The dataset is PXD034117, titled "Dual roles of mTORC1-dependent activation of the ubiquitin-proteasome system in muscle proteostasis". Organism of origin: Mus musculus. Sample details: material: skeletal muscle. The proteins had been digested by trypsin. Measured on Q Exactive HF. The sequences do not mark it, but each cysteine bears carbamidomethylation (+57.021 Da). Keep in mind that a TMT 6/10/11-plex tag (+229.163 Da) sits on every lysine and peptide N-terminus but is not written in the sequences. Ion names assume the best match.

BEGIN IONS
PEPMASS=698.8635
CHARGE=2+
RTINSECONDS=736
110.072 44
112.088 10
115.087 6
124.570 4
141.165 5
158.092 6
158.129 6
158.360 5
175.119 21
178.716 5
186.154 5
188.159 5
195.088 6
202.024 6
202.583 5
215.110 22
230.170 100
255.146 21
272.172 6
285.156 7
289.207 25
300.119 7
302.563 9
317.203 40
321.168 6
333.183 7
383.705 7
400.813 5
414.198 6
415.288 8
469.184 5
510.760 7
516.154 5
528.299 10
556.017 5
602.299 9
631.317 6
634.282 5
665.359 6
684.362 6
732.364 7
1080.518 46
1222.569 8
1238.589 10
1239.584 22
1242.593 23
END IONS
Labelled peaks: 175.119 (y1), 272.172 (y2), 631.317 (y6), 732.364 (y7), 1080.518 (y11), 317.203 (b1), 528.299 (b4), 665.359 (b5), 383.705 (b6 2+), 158.092 (y1-NH3), 255.146 (y2-NH3), 510.760 (b9-H2O 2+), 289.207 (a1), 195.088 (int(GH)), 110.072 (Imm-H), 112.088 (Imm-R-NH3), 230.170 (tag ion)
Sequence: SPGGHTNSASPR
Match confidence: very strong
Next best: none close
Modifications: only the fixed ones | Calculated monoisotopic mass: 1395.7058 Da | Backbone bonds with an ion: 6 of 11 | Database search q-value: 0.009 | Protein: Tensin-2 (Tns2, Q8CGB6) | Protein positions: 991-1002 | Protein's organism: Mus musculus | Observed mass: 1395.712 Da | Residues whose order the peaks leave open: P2-G4, N7-S10